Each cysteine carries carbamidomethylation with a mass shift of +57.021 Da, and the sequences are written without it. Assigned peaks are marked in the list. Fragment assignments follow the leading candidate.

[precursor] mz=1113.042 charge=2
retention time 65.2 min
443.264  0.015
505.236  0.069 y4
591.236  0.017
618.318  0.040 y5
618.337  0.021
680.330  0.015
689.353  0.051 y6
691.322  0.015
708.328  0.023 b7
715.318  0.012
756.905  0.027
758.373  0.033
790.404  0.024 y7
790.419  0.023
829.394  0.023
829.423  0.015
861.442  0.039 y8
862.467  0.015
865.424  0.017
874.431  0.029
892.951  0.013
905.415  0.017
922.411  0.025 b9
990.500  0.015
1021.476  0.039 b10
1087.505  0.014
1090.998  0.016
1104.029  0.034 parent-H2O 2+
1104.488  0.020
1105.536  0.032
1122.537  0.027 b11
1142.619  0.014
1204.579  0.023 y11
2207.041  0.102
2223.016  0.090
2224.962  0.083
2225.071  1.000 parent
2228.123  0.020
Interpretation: AGTVDYTDVVTNQATALSNER, probable, 90%
Elemental formula: C92H149N27O37
Monoisotopic mass: 2224.0608 Da
Bonds covered: 9 of 20
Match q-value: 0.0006
Order taken from the database: A1-T7, D8-V9, N12-Q13, S18-R21

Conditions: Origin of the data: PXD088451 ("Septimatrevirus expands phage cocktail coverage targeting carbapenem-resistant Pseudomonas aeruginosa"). The digesting enzyme was trypsin. Instrument used: timsTOF HT.